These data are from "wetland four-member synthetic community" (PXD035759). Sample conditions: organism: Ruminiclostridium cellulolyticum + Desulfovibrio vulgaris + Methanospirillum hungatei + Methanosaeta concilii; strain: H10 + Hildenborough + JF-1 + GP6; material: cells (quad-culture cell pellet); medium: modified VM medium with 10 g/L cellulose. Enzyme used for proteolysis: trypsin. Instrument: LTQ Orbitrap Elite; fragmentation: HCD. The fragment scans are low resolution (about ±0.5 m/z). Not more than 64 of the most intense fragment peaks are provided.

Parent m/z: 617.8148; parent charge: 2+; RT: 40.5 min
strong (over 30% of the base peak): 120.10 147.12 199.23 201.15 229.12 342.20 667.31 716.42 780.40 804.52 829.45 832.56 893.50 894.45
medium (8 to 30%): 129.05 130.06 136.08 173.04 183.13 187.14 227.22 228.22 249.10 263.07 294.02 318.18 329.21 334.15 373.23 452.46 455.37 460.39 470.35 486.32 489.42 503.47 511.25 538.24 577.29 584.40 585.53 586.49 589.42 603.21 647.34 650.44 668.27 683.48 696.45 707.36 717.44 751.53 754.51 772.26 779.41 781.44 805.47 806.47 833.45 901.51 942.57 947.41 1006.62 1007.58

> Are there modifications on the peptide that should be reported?
Yes, it carries oxidation on M9.

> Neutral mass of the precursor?
1233.615 Da; that is (m/z − 1.00728) times 2.

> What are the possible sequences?
DLIILEDEM[Oxidation]K
Confidence: 0.99

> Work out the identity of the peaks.
- 229.12: b2
- 893.50: y7
- 780.40: y6
- 201.15: a2
- 342.20: b3
- 894.45: y7 13C
- 147.12: y1
- 667.31: y5
- 538.24: y4
- 781.44: y6 13C
- 334.15: y5(2+)
- 1006.62: y8
- 129.05: y1-H2O
- 455.37: b4
- 668.27: y5 13C
- 1007.58: y8 13C

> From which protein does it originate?
Oxidoreductase FAD/NAD(P)-binding domain protein (Ccel_2546, B8I6A9, Ruminiclostridium cellulolyticum), residues 137 to 146.

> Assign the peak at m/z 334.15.
Identity of m/z 334.15: y5(2+) - the last 5 residues (EDEMK), charge 2+.

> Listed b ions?
b2, b3 and b4.

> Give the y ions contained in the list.
y1, y4, y5, y6, y7 and y8.